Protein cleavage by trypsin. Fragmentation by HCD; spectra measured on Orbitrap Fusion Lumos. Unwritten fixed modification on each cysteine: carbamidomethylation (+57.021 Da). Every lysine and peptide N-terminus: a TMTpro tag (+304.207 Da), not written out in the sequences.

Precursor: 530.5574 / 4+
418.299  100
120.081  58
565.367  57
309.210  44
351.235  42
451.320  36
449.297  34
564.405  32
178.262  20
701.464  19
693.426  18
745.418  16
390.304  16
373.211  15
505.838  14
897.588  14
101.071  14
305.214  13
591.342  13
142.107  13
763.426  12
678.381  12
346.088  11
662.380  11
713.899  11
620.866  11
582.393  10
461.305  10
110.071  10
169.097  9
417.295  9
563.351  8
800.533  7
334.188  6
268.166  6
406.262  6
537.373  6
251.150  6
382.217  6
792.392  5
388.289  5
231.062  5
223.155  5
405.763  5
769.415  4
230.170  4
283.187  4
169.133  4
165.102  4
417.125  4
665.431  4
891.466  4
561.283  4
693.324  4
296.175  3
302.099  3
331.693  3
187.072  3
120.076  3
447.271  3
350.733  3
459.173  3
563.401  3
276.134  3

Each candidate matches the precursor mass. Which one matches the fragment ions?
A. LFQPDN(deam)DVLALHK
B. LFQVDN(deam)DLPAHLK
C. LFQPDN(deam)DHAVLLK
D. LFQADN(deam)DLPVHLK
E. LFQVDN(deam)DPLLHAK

D: LFQADN(deam)DLPVHLK.

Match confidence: 0.99
Ions assigned: 418.299 b1 | 120.081 imm. F | 565.367 b2 | 351.235 y3^2 | 451.320 y1 | 449.297 y5^2 | 564.405 y2 | 701.464 y3 | 693.426 b3 | 390.304 a1 | 505.838 y6^2 | 897.588 y5 | 101.071 imm. Q | 305.214 cleaved tag | 678.381 y9^2 | 346.088 int DN(deam)D | 713.899 y10^2 | 620.866 y8^2 | 110.071 imm. H | 563.351 y7^2 | 800.533 y4 | 334.188 int PVH | 537.373 a2 | 251.150 int HL | 231.062 int DN(deam) | 223.155 int HL-28 | 417.125 int ADN(deam)D | 665.431 a3 | 302.099 int ADN(deam) | 187.072 int AD | 447.271 int LPVH | 459.173 int DN(deam)DL | 276.134 int FQ